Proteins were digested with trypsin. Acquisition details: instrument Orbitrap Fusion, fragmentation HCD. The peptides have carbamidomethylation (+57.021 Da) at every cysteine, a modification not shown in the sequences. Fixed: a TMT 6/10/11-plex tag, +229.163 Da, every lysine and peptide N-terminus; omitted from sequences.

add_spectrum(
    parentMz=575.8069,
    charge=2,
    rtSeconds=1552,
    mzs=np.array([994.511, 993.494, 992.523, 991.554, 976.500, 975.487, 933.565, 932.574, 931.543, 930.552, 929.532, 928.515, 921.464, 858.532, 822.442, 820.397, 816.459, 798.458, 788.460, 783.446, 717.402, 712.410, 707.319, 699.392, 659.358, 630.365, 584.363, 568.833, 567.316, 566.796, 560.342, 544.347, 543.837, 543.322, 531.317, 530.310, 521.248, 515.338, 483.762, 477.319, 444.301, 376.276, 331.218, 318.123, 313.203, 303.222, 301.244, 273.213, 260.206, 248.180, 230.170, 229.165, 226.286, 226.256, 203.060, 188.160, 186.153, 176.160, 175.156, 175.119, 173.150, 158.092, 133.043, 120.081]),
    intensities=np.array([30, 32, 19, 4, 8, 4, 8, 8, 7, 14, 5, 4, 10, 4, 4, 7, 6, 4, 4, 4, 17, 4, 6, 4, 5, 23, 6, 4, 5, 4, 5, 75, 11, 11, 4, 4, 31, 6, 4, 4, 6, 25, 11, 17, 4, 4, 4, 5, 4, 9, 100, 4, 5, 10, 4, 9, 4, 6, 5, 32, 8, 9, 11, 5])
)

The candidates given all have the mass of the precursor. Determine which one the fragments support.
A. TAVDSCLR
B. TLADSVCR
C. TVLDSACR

Option: B; peptide: TLADSVCR.

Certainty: 0.99
Peak identities:
175.119,y1 +R
521.248,y4 +SVC
707.319,y6 +AD
820.397,y7 +L
331.218,b1 +T
444.301,b2 +L
515.338,b3 +A
630.365,b4 +D
717.402,b5 +S
816.459,b6 +V
976.500,b7 +C
158.092,y1-NH3
318.123,y2-NH3
699.392,b5-H2O
798.458,b6-H2O
303.222,a1
566.796,parent-H2O++
133.043,immonium C(cam)
230.170,tag ion